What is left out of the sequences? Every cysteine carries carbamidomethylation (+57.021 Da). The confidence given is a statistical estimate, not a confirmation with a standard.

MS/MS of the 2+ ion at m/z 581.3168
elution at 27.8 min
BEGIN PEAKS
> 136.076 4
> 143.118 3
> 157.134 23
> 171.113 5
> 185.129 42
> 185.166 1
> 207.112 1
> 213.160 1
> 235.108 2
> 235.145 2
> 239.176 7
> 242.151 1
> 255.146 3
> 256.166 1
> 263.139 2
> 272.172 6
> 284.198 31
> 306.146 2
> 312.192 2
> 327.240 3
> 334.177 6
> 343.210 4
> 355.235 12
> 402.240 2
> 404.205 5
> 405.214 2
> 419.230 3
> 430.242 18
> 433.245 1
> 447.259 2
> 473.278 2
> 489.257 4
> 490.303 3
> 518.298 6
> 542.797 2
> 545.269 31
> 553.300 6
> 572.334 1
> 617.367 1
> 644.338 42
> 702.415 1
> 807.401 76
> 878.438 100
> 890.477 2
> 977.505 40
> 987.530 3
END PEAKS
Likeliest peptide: ALVAYVDSAPR, probability 0.99
Modified residues: none; Formula: C52H84N14O16; Monoisotopic mass: 1160.6190 Da; Error: +0.1 ppm; Bonds covered: 8 of 10; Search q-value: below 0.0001; Source protein: Histidinol dehydrogenase (hisD, A0A0D8FRQ7); Position in protein: 293-303; Observed mass: 1160.619 Da
Peak labels: 878.438 [y8] | 807.401 [y7] | 644.338 [y6] | 185.129 [b2] | 977.505 [y9] | 545.269 [y5] | 284.198 [b3] | 157.134 [a2] | 430.242 [y4] | 355.235 [b4] | 518.298 [b5] | 272.172 [y2] | 334.177 [internal VAY] | 171.113 [internal VA] | 404.205 [y7^2+] | 136.076 [Y immonium] | 489.257 [y9^2+] | 343.210 [y3] | 490.303 [a5] | 143.118 [internal VA-28] | 327.240 [a4] | 255.146 [y2-17] | 263.139 [internal YV] | 235.108 [internal AY] | 235.145 [internal YV-28] | 447.259 [internal LVAY] | 213.160 [internal LV] | 617.367 [b6] | 207.112 [internal AY-28] | 433.245 [internal VAYV] | 185.166 [internal LV-28]

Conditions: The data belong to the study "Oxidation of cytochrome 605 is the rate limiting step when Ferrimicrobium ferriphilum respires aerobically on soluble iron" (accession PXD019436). Sample: Ferrimicrobium acidiphilum DSM 19497. Experimental condition: strain: DSM 19497; material: cells. Proteins were cut into peptides with trypsin. Spectra from Orbitrap Fusion, fragmentation method HCD.